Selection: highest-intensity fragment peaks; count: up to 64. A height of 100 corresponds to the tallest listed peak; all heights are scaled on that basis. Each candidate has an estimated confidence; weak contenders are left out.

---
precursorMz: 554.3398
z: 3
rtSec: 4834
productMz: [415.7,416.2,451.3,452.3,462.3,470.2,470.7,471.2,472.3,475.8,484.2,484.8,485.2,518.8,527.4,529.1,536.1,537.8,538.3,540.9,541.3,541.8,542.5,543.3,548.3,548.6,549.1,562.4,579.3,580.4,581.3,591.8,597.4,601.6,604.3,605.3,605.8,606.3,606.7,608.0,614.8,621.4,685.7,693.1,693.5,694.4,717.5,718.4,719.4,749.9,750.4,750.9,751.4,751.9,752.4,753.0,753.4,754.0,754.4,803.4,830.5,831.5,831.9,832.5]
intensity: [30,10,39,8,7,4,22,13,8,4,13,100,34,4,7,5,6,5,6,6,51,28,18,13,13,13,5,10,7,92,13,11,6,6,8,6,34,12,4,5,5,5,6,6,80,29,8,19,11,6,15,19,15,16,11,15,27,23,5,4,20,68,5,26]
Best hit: [+304.2071]-WINLHLEK[+304.2071]
Chance of being right: 0.99
Theoretical neutral mass: 1659.9958 Da | Precursor error: +1.1 ppm | Share of listed intensity explained: 55% | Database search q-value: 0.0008 | Protein: Calmin (CLMN, A0A1D5QQ41) | Location: 105-112 | Organism: Macaca mulatta | Order taken from the database: W1-I2
Fragment assignments:
484.8,b5^2
580.4,y2
693.5,y3
831.5,b4
541.3,b6^2
451.3,y1
605.8,b7^2
415.7,y4^2
694.4,y3+i
830.5,y4
718.4,b3
581.3,y2+i
548.6,precursor-H2O^3
719.4,b3+i
562.4,y2-H2O
452.3,y1+i
604.3,b2

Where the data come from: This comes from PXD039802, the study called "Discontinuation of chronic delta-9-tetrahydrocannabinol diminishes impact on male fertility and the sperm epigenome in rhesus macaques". Sampled organism(s): Macaca mulatta. Sample conditions: run type: fraction series; material: seminal fluid; mixed conditions: pre-THC, moderate THC, heavy THC and post-discontinuation samples plus pooled reference. Peptides were generated by digestion with trypsin. Mass spectrometer used: Orbitrap Fusion. Expect fragment mass errors of up to 0.5 m/z.